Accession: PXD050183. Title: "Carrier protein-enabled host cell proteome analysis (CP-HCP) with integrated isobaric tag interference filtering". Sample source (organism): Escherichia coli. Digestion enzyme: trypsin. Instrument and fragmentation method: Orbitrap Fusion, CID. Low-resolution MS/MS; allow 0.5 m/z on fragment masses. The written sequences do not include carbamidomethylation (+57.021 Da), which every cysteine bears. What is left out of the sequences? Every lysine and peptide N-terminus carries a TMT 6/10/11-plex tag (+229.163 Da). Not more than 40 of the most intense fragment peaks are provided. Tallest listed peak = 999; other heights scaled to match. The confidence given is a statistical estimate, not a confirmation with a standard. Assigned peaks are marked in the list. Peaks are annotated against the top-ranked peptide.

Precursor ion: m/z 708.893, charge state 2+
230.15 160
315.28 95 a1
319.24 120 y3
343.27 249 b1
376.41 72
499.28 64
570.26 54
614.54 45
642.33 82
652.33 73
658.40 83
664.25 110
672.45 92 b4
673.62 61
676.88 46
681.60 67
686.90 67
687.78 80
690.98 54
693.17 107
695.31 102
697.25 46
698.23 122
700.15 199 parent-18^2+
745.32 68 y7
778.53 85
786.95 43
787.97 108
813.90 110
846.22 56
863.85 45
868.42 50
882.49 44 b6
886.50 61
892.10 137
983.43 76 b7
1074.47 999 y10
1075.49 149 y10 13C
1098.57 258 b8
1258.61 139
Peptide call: LPMTPITDSGR
Probability: 0.99
Modified residues: only the fixed ones
Elemental formula: C58[13C]4H106N15[15N]O19S
Theoretical neutral mass: 1415.7645 Da
Bonds covered: 5 of 10
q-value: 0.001
Protein: 4-hydroxy-tetrahydrodipicolinate synthase (dapA, P63944)
Location: 269-279